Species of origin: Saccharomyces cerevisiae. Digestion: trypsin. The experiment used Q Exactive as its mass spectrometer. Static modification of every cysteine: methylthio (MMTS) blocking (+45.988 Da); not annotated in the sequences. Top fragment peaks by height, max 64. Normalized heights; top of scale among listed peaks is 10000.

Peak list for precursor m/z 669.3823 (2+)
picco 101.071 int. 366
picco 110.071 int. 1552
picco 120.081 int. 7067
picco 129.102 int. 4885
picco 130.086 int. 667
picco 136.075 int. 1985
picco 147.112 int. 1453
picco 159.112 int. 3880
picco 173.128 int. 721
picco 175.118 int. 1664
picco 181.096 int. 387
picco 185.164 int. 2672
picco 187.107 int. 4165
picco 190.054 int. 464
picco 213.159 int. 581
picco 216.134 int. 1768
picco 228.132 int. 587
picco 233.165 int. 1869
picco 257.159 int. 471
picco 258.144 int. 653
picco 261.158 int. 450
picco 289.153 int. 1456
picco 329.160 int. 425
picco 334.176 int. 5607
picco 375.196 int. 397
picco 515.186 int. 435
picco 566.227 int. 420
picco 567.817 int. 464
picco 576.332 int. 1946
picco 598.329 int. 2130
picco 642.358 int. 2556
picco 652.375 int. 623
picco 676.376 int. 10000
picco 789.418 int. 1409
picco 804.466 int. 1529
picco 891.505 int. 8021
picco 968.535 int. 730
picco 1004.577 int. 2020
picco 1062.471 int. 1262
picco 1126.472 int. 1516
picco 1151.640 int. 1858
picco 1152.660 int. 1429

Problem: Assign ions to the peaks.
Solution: 175.118 y1; 676.376 y5; 804.466 y6; 891.505 y7; 1004.577 y8; 1151.640 y9; 576.332 y9++; 187.107 b2; 334.176 b3; 567.817 y9-NH3++; 159.112 a2; 216.134 internal SK; 233.165 internal FI-CO; 261.158 internal FI; 101.071 Q immonium; 120.081 F immonium; 136.075 Y immonium

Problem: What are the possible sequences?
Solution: SVFISKPYIQR (0.99)

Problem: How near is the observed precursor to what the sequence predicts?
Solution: With a calculated m/z of 669.3824, the error comes to -0.2 ppm.

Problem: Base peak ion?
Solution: m/z 676.376 corresponds to y5, i.e. the last 5 residues (PYIQR), charge 1+.

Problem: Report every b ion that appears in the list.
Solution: b2 and b3.

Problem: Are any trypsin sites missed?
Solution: There are none.